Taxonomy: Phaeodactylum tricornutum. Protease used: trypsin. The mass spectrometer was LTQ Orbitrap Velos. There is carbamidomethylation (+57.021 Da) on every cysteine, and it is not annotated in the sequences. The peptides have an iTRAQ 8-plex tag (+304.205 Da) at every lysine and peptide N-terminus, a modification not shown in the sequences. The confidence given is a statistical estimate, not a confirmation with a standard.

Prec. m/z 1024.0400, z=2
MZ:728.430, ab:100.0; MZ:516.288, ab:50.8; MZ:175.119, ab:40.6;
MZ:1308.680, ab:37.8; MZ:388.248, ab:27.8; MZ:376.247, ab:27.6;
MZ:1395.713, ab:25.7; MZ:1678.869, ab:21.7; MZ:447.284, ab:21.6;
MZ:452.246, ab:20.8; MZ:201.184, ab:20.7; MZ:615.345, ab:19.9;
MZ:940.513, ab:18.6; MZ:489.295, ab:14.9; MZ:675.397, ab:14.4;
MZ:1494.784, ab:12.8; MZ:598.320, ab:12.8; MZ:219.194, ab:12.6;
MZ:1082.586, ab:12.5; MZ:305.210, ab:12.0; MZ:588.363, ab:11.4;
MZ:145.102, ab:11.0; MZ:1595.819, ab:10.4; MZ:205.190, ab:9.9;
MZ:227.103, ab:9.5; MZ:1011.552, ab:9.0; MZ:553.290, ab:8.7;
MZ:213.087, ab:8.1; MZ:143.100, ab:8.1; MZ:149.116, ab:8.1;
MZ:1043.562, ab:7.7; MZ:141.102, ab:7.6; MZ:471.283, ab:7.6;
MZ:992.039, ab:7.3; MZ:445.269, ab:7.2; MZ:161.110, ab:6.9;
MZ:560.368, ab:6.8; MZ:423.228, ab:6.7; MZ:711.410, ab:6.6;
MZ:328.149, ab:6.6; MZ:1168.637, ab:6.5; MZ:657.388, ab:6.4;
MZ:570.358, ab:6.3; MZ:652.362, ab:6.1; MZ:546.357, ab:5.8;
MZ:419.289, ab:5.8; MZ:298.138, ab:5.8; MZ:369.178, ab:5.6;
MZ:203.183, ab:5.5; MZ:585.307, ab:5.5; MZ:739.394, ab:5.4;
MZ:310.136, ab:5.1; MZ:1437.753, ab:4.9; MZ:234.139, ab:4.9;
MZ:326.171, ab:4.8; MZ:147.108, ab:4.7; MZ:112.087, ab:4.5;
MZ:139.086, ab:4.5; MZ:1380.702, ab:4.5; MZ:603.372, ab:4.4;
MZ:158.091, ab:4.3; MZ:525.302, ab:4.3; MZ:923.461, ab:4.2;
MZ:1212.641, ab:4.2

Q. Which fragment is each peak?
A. 175.119 [y(1) +R], 615.345 [y(5)], 728.430 [y(6) +L], 940.513 [y(8) +PD], 1011.552 [y(9) +A], 1082.586 [y(10) +A], 1308.680 [y(12) +PQ[+0.9840]], 1395.713 [y(13) +S], 1494.784 [y(14) +V], 1595.819 [y(15) +T], 452.246 [b(1) +M[+15.9949]], 553.290 [b(2) +T], 652.362 [b(3) +V], 739.394 [b(4) +S], 158.091 [y(1)-NH3], 598.320 [y(5)-NH3], 711.410 [y(6)-NH3], 489.295 [b(2)-CH4SO], 588.363 [b(3)-CH4SO], 675.397 [b(4)-CH4SO], 1043.562 [b(8)-CH4SO], 525.302 [a(2)], 992.039 [parent-CH4SO++], 213.087 [internal PD], 227.103 [internal PQ[+0.9840]], 298.138 [internal PQ[+0.9840]A], 326.171 [internal PDL], 328.149 [internal PET], 369.178 [internal PQ[+0.9840]AA], 112.087 [R-NH3 immonium], 305.210 [intact tag]

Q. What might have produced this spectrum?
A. M[+15.9949]TVSPQ[+0.9840]AAPDLPETIR (98%)

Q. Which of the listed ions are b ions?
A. b1, b2, b3 and b4.

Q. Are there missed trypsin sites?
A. None present.

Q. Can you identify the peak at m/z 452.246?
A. The peak at m/z 452.246 comes from b(1), that is, the first residue (M), charge 1+.

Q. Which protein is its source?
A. Argininosuccinate synthase (PTTT1_LOCUS7083, A0A8J9SPG7), residues 211 to 226.